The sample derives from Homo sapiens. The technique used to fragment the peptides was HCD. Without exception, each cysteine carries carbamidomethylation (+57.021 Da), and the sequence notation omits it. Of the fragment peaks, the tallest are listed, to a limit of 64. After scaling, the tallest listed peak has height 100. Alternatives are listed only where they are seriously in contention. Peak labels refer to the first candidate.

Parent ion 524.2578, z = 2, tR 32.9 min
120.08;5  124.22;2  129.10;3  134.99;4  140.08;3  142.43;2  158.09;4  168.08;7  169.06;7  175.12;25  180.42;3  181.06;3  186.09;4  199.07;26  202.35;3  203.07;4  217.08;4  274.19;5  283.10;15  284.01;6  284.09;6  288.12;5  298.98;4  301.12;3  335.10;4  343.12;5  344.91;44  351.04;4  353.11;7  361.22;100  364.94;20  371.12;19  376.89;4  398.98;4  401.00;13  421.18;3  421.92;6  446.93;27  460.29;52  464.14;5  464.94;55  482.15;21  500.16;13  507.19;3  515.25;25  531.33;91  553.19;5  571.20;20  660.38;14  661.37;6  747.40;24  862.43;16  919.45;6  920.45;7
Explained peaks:
175.12,y1
274.19,y2
361.22,y3
460.29,y4
531.33,y5
660.38,y6
747.40,y7
862.43,y8
919.45,y9
186.09,b2
301.12,b3
168.08,b2-H2O
169.06,b2-NH3
283.10,b3-H2O
284.09,b3-NH3
371.12,b4-NH3
500.16,b5-NH3
571.20,b6-NH3
158.09,a2
515.25,precursor-H2O²⁺
199.07,int. SE-H2O
203.07,int. DS
217.08,int. SE
288.12,int. SEA
920.45,y9+i
Candidate: QGDSEAVSVR, probability 99%
PTMs: none
Molecular formula: C41H70N14O18
Calculated mass: 1046.4993 Da
From protein: cAMP-dependent protein kinase inhibitor gamma (PKIG, Q9Y2B9)
Protein positions: 27-36
Organism: Homo sapiens
Measured neutral mass: 1046.501 Da
Residues the ladder does not order: none